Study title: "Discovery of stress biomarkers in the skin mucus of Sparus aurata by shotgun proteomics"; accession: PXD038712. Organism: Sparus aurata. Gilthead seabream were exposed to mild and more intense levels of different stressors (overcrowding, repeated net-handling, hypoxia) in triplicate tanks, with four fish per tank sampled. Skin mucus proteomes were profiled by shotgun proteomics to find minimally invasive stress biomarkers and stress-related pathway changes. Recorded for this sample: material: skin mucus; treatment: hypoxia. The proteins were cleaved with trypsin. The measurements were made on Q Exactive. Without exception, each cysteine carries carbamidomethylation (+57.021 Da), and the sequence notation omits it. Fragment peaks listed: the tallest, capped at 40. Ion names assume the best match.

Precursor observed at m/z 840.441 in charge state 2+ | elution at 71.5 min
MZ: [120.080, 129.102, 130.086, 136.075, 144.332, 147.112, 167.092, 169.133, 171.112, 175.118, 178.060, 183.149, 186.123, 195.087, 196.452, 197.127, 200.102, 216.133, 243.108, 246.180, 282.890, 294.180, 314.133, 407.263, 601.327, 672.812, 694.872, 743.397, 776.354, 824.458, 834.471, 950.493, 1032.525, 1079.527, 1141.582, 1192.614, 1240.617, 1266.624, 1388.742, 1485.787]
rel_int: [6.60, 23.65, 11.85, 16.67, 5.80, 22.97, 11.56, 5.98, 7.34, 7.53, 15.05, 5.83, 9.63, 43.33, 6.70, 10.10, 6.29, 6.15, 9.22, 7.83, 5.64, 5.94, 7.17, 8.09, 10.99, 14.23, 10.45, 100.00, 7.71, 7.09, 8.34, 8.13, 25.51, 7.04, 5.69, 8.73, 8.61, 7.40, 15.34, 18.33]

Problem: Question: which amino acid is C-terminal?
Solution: That is lysine (K).

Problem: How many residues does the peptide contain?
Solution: Residue count: 15.

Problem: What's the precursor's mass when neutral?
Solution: From (m/z − 1.00728) × 2 we get 1678.867 Da.

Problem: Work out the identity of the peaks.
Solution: y1+ 147.112, y2+ 246.180, y8+ 950.493, y9+ 1079.527, y10+ 1192.614, y12+ 1388.742, y12++ 694.872, y13+ 1485.787, y13++ 743.397, b2+ 195.087, y1-H2O+ 129.102, y1-NH3+ 130.086, a2+ 167.092, internal PV-CO 169.133, internal PV 197.127, internal PPV 294.180, internal PPVI 407.263, imm(Y) 136.075

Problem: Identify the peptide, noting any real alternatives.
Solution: {"GHPPVIEGQLYNEVK": 0.99}

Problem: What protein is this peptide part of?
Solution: Nuclear migration protein nudC (NUDC, A0A671UTP3), residues 216 to 230.

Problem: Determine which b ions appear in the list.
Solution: b2.

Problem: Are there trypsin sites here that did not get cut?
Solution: It has none.

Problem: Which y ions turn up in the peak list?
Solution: y1, y2, y8, y9, y10, y12 and y13.